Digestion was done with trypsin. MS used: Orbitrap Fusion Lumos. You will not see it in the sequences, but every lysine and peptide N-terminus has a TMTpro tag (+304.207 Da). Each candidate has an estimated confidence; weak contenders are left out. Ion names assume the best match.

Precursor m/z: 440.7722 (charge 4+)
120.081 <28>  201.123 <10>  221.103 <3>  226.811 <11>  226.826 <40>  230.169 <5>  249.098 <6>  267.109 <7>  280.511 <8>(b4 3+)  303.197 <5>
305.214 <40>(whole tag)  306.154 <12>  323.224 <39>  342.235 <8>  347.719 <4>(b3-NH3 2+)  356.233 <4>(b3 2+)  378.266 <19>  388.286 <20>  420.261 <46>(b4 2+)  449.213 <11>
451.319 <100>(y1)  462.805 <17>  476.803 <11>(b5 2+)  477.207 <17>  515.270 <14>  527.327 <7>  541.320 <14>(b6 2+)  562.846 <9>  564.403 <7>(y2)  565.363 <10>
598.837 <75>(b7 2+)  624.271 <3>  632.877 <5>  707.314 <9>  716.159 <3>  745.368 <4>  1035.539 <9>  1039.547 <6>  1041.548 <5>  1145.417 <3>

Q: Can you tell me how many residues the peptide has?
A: Residue count: 9.

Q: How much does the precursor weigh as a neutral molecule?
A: Neutral mass: 1759.060 Da; formula: (m/z − 1.00728) × 4.

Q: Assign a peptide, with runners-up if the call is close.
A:
* RHIQLEDLK [high]

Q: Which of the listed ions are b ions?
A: b3, b4, b5, b6 and b7.